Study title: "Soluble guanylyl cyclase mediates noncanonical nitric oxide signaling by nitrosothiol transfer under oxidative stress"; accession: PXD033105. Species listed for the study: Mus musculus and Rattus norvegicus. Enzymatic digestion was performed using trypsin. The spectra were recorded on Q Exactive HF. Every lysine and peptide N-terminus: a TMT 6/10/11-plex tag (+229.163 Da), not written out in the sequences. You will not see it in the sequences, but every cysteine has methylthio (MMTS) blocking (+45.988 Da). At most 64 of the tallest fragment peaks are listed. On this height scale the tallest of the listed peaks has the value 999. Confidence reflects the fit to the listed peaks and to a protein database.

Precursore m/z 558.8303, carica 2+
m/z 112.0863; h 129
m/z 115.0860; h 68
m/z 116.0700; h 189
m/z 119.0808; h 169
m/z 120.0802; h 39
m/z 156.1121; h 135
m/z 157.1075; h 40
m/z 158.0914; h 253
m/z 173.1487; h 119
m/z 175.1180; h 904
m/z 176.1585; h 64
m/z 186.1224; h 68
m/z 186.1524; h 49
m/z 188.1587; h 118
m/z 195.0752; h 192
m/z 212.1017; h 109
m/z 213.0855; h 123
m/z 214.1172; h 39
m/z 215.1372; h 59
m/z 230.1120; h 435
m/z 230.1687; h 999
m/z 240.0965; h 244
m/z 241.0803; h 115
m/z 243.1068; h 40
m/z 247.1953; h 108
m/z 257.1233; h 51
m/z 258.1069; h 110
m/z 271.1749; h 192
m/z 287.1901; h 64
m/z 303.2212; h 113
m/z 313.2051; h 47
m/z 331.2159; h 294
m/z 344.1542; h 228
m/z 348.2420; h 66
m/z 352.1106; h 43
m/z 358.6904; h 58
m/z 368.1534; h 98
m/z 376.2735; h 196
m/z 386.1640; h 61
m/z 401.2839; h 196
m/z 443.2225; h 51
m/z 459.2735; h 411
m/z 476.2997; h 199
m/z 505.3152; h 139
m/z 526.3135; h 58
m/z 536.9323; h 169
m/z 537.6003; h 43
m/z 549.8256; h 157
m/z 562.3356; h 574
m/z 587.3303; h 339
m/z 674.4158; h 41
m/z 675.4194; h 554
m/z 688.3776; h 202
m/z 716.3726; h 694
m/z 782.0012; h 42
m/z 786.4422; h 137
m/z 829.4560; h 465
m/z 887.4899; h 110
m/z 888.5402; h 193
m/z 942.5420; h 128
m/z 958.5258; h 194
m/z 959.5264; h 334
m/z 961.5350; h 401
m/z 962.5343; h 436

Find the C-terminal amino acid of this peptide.
R = arginine.

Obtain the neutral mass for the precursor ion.
Using (m/z − 1.00728) × 2, the mass is 1115.646 Da.

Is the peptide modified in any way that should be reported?
None.

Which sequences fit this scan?
TQQEILR
Probability correct: 95%

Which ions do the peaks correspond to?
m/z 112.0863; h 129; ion Imm-R-NH3
m/z 115.0860; h 68; ion ?
m/z 116.0700; h 189; ion ?
m/z 119.0808; h 169; ion ?
m/z 120.0802; h 39; ion ?
m/z 156.1121; h 135; ion ?
m/z 157.1075; h 40; ion y1-H2O
m/z 158.0914; h 253; ion y1-NH3
m/z 173.1487; h 119; ion ?
m/z 175.1180; h 904; ion y1
m/z 176.1585; h 64; ion ?
m/z 186.1224; h 68; ion ?
m/z 186.1524; h 49; ion ?
m/z 188.1587; h 118; ion ?
m/z 195.0752; h 192; ion ?
m/z 212.1017; h 109; ion ?
m/z 213.0855; h 123; ion ?
m/z 214.1172; h 39; ion ?
m/z 215.1372; h 59; ion ?
m/z 230.1120; h 435; ion ?
m/z 230.1687; h 999; ion whole tag
m/z 240.0965; h 244; ion ?
m/z 241.0803; h 115; ion ?
m/z 243.1068; h 40; ion ?
m/z 247.1953; h 108; ion ?
m/z 257.1233; h 51; ion ?
m/z 258.1069; h 110; ion ?
m/z 271.1749; h 192; ion y2-NH3
m/z 287.1901; h 64; ion ?
m/z 303.2212; h 113; ion a1
m/z 313.2051; h 47; ion ?
m/z 331.2159; h 294; ion b1
m/z 344.1542; h 228; ion ?
m/z 348.2420; h 66; ion ?
m/z 352.1106; h 43; ion ?
m/z 358.6904; h 58; ion ?
m/z 368.1534; h 98; ion internal-QQE-H2O
m/z 376.2735; h 196; ion ?
m/z 386.1640; h 61; ion internal-QQE
m/z 401.2839; h 196; ion y3
m/z 443.2225; h 51; ion ?
m/z 459.2735; h 411; ion b2
m/z 476.2997; h 199; ion ?
m/z 505.3152; h 139; ion ?
m/z 526.3135; h 58; ion ?
m/z 536.9323; h 169; ion ?
m/z 537.6003; h 43; ion ?
m/z 549.8256; h 157; ion p-H2O²⁺
m/z 562.3356; h 574; ion ?
m/z 587.3303; h 339; ion b3
m/z 674.4158; h 41; ion ?
m/z 675.4194; h 554; ion ?
m/z 688.3776; h 202; ion a4
m/z 716.3726; h 694; ion b4
m/z 782.0012; h 42; ion ?
m/z 786.4422; h 137; ion y6
m/z 829.4560; h 465; ion b5
m/z 887.4899; h 110; ion ?
m/z 888.5402; h 193; ion ?
m/z 942.5420; h 128; ion b6
m/z 958.5258; h 194; ion ?
m/z 959.5264; h 334; ion ?
m/z 961.5350; h 401; ion ?
m/z 962.5343; h 436; ion ?

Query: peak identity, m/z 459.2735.
m/z 459.2735 = b2; the first 2 residues (TQ), charge 1+.

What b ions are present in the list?
b1, b2, b3, b4, b5 and b6.

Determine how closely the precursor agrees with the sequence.
We calculate m/z 558.8324, so the error is -3.7 ppm.